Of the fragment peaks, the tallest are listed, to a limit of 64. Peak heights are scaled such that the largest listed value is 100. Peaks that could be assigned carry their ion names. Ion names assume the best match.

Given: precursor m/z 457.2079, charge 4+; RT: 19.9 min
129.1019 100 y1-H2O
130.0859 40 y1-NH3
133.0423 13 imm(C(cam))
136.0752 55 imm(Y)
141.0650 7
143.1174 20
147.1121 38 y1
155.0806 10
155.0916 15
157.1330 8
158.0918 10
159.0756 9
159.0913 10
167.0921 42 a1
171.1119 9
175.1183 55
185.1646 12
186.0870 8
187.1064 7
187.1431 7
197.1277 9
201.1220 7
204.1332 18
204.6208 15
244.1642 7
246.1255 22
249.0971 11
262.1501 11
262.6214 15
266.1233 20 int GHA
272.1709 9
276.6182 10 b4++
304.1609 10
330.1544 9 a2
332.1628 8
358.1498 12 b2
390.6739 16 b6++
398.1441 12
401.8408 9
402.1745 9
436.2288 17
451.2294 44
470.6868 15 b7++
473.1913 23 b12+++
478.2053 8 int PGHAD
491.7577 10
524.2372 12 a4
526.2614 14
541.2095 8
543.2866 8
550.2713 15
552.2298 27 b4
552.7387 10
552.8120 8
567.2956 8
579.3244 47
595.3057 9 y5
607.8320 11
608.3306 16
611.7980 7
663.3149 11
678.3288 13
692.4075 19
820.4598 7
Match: [+57.0215]-HYGHIDC[+57.0215]PGHADYVK [weak]; or H[+57.0215]YGHIDC[+57.0215]PGHADYVK [very weak]
Same sequence; the site is what is uncertain.
Precursor neutral mass: 1824.802 Da

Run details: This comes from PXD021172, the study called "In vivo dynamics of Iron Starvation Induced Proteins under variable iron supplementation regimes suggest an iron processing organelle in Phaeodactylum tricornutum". Sample from Phaeodactylum tricornutum. Sample conditions: material: cells. Proteins were digested with trypsin. For these measurements the instrument was Q Exactive Plus.